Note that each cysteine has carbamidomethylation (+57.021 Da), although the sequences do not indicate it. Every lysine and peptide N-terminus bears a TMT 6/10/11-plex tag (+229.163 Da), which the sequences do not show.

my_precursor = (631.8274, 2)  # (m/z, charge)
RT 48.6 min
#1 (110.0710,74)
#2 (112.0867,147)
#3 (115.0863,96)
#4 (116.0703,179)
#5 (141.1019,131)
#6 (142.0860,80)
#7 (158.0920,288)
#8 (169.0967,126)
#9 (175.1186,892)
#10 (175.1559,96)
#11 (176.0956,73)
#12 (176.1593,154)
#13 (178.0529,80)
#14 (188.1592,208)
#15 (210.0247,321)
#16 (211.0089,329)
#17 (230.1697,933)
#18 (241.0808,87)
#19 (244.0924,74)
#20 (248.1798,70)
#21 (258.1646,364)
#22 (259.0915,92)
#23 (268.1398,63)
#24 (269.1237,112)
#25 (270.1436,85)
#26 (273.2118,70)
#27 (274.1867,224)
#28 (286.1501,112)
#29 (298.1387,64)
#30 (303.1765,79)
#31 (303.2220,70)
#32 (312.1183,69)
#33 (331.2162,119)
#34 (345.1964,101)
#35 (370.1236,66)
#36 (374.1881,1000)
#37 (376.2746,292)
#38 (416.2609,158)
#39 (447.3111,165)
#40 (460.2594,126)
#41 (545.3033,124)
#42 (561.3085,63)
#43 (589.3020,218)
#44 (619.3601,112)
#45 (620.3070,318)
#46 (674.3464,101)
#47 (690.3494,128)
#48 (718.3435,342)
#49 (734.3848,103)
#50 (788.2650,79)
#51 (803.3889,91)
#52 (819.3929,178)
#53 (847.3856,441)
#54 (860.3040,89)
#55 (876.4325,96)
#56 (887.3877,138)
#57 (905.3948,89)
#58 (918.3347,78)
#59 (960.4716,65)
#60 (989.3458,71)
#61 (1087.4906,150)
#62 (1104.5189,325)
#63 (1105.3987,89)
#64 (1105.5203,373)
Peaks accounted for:
- imm R-NH3, 112.0867
- y1-NH3, 158.0920
- y1, 175.1186
- intact tag, 230.1697
- y2-NH3, 286.1501
- y2, 303.1765
- a1, 303.2220
- b1, 331.2162
- y3, 416.2609
- b2, 460.2594
- y4, 545.3033
- a3, 561.3085
- b3, 589.3020
- y5, 674.3464
- a4, 690.3494
- b4, 718.3435
- y6, 803.3889
- a5, 819.3929
- b5, 847.3856
- b6, 960.4716
Ranking:
1) TEEEELQR [0.99]
PTMs: only the fixed ones | Elemental formula: C49[13C]4H88N13[15N]O21 | Calculated mass: 1261.6353 Da | Precursor error: +3.9 ppm | Bonds covered: 7 of 7 | Organism: Homo sapiens

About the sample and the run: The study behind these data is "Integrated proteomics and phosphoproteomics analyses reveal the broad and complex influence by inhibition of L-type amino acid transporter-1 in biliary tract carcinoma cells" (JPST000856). Sample species: Homo sapiens. The sample: strain: KKU-213; material: biliary tract cancer cells; extract: whole proteome. The protease used was trypsin. Instrument of acquisition: Q Exactive.